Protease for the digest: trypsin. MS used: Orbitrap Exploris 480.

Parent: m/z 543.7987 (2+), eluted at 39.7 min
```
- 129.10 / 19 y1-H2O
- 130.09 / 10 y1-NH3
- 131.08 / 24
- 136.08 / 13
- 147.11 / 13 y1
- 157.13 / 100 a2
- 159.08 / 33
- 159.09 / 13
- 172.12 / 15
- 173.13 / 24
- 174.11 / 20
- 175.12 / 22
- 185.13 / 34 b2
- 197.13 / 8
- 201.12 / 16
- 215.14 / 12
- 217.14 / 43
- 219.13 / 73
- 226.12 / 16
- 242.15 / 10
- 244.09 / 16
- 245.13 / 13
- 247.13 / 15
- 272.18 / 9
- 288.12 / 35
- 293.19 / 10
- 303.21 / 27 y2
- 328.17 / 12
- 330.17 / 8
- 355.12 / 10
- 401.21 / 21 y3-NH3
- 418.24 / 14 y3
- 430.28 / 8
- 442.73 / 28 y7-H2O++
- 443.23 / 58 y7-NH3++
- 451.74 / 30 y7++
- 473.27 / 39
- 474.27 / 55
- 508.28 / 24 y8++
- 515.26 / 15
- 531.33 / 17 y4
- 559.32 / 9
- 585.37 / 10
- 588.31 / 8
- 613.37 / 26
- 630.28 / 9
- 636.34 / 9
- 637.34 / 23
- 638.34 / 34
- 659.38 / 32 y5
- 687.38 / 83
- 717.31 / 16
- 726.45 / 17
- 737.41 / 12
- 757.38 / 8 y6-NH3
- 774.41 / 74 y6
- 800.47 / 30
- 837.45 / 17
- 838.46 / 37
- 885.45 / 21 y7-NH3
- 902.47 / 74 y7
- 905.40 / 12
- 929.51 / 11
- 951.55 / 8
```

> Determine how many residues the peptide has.
The peptide has 9 residues.

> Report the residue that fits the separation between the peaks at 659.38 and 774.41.
gap=115.03; residue=aspartate (D); residue mass=115.03

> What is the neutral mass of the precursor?
1085.583 Da; that is (m/z − 1.00728) times 2.

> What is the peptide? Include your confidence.
1) ALQDQLDRK (confidence 0.99)

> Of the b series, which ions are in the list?
b2.